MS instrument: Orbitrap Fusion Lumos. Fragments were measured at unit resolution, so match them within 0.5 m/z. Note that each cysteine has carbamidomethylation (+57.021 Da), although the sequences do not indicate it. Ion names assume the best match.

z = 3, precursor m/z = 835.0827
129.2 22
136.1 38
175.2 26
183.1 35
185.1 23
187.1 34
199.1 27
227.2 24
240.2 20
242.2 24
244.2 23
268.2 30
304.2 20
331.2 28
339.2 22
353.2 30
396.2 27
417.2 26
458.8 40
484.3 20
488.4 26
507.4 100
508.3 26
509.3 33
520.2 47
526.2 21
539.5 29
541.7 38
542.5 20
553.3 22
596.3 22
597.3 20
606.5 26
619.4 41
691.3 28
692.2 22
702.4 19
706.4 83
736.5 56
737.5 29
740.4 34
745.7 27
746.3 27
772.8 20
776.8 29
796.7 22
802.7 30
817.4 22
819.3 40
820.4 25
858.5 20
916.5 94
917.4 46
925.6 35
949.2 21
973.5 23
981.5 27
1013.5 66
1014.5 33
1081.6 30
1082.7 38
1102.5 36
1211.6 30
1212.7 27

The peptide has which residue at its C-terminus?
Arginine [R].

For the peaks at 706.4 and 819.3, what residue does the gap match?
The observed gap, 112.9, agrees with the residue mass of leucine or isoleucine (L/I), 113.1.

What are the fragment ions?
y1 +R (175.2), y2 +E (304.2), y4 +SE (520.2), y5 +V (619.4), y6 +S (706.4), y7 +L (819.3), y8 +P (916.5), y8²⁺ (458.8), y9 +P (1013.5), y9²⁺ (507.4), y13²⁺ (740.4), b3 +IGP (268.2), b5 +LQ (509.3), b6 +S (596.3), b9 +TLD (925.6), b11 +VG (1081.6), y11-H3PO4²⁺ (606.5), y18-H3PO4²⁺ (949.2), a3 (240.2), a4 (353.2), b11²⁺ or y10-H3PO4²⁺ (541.7), b15-H3PO4²⁺ or b14²⁺ (745.7), prec-H3PO4³⁺ (802.7), y7 13C (820.4), y8 13C (917.4), y9 13C (1014.5)

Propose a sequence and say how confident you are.
IGPLQSTLDVGLES[Phospho]PPLSVSEER
Chance of being right: 99%

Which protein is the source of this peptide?
Ubiquitin-protein ligase E3C (UBE3C, Q15386), residues 659 to 681.

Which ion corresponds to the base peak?
That peak, m/z 507.4, is y9²⁺: the last 9 residues (PPLSVSEER), charge 2+.